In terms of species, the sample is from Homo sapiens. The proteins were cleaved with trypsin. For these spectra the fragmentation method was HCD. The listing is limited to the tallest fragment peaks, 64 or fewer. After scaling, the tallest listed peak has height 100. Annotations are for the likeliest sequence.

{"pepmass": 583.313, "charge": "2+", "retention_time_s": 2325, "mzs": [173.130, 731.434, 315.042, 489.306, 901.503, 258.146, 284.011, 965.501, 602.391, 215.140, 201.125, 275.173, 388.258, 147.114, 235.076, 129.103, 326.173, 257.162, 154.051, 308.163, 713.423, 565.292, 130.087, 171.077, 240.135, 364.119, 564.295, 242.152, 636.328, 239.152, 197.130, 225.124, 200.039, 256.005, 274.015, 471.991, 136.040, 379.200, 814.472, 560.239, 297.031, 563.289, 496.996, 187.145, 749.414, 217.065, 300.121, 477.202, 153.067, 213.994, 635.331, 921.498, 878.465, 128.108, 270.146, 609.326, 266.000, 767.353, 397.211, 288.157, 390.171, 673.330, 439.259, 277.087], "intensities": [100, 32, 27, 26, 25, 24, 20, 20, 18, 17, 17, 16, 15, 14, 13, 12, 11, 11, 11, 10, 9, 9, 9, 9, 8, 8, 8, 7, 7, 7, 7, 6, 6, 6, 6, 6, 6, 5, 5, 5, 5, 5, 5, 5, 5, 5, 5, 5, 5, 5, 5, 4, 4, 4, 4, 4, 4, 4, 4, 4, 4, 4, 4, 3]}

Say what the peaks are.
- 147.114: y1+
- 275.173: y2+
- 388.258: y3+
- 489.306: y4+
- 602.391: y5+
- 731.434: y6+
- 878.465: y7+
- 965.501: y8+
- 201.125: b2+
- 288.157: b3+
- 129.103: y1-H2O+
- 130.087: y1-NH3+
- 257.162: y2-H2O+
- 258.146: y2-NH3+
- 713.423: y6-H2O+
- 814.472: y7-CH4SO+
- 901.503: y8-CH4SO+
- 270.146: b3-H2O+
- 173.130: a2+
- 187.145: int. LT-CO
- 197.130: int. LT-H2O
- 215.140: int. LT
- 217.065: int. SM(ox)-H2O
- 235.076: int. SM(ox)
- 242.152: int. IQ
- 277.087: int. M(ox)E
- 364.119: int. SM(ox)E
- 390.171: int. M(ox)EL
- 477.202: int. LSM(ox)E

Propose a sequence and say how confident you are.
SLSM(ox)ELTIQK, 99%

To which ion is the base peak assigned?
Ion: a2+. m/z: 173.130. Corresponds to the first 2 residues (SL), charge 1+, minus CO.

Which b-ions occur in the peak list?
b2 and b3.